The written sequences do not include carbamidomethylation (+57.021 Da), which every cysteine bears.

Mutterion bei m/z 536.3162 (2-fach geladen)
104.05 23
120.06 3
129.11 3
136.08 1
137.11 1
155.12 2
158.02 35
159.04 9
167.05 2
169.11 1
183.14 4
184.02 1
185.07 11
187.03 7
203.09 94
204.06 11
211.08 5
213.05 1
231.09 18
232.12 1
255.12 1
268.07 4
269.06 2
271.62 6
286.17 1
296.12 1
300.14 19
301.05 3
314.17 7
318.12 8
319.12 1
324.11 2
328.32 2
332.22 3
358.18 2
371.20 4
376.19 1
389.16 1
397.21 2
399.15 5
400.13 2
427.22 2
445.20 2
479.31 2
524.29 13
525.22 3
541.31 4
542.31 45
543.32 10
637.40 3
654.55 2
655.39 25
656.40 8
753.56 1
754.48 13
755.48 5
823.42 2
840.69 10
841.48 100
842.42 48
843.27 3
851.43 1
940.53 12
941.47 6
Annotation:
185.07: y1 +R[Label:13C(6)15N(4)]
332.22: y2 +F
445.20: y3 +I
542.31: y4 +P
271.62: y4 2+
655.39: y5 +L
754.48: y6 +V
841.48: y7 +S
940.53: y8 +V
231.09: b2 +MV
318.12: b3 +S
314.17: y2-H2O
524.29: y4-H2O
637.40: y5-H2O
823.42: y7-H2O
300.14: b3-H2O
399.15: b4-H2O
203.09: a2
120.06: immonium F
400.13: b4-H2O M+1
543.32: y4 M+1
656.40: y5 M+1
755.48: y6 M+1
842.42: y7 M+1
941.47: y8 M+1
Call: MVSVLPIFR[Label:13C(6)15N(4)]
Conf.: firm
Formula: C44[13C]6H84N8[15N]4O11S | Matched intensity: 74% | Bond coverage: 8 of 8 | From protein: NHL repeat-containing protein 2 (NHLRC2, Q8NBF2) | Location: 565-573 | Precursor neutral mass: 1070.618 Da

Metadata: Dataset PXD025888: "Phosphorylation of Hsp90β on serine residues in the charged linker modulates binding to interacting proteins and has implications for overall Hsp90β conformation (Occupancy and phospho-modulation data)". Biological source: Homo sapiens. Data were collected on Orbitrap Fusion. Expect fragment mass errors of up to 0.5 m/z.